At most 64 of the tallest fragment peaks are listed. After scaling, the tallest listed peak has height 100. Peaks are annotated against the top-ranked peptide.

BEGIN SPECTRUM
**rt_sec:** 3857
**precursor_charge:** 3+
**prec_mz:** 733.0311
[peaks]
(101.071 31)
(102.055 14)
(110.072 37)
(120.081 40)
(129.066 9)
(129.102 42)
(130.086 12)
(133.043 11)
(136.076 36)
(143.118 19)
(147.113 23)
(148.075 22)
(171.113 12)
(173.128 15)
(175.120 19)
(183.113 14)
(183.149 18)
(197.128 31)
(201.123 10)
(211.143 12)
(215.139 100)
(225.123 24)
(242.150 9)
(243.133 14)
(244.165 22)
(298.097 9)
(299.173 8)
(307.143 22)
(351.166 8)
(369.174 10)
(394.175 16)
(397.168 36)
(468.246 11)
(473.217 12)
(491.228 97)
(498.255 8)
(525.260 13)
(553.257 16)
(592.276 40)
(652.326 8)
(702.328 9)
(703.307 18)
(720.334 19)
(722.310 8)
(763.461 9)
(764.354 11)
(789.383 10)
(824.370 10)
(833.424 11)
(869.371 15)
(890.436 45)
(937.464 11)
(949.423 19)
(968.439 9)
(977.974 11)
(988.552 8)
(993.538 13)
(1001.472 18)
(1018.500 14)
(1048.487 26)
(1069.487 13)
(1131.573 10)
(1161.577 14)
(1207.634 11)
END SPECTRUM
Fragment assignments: 215.139 -> a2, 491.228 -> y4, 890.436 -> y8, 129.102 -> y1-18, 592.276 -> y5, 110.072 -> imm H, 397.168 -> b4-18, 101.071 -> imm Q, 1048.487 -> b10-18, 225.123 -> b2-18, 147.113 -> y1, 307.143 -> y2, 720.334 -> y6, 949.423 -> b9-18, 143.118 -> int. LG-28, 1001.472 -> y9-17, 703.307 -> y6-17, 553.257 -> b6-18, 394.175 -> y3, 1018.500 -> y9, 102.055 -> a1, 1161.577 -> b11-18, 243.133 -> b2, 130.086 -> y1-17, 171.113 -> int. LG, 473.217 -> y4-18, 133.043 -> imm C(cam), 977.974 -> y18(2+), 937.464 -> b18-17(2+), 833.424 -> y7, 1131.573 -> y10, 789.383 -> b8-18, 242.150 -> int. LQ, 298.097 -> int. HC[Carbamidomethyl], 702.328 -> y6-18, 299.173 -> int. LQG, 652.326 -> b7-18
Candidates, best first: {"ELGDVGVHC[Carbamidomethyl]VLQGLQTPSC[Carbamidomethyl]K": "99%"}
Theoretical neutral mass: 2196.0667 Da; Error: +2.2 ppm; Matched intensity: 68%; From protein: Ribonuclease inhibitor (RNH1, P13489); Protein positions: 67-86; Neutral mass: 2196.071 Da; Order not fixed by the main ion series: E1-L2, G3-V10

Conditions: The sample was sourced from Homo sapiens. Conditions of this sample: material: liver tissue; method: LC-MS/MS, Q Exactive HF. The peptide ions were fragmented by HCD.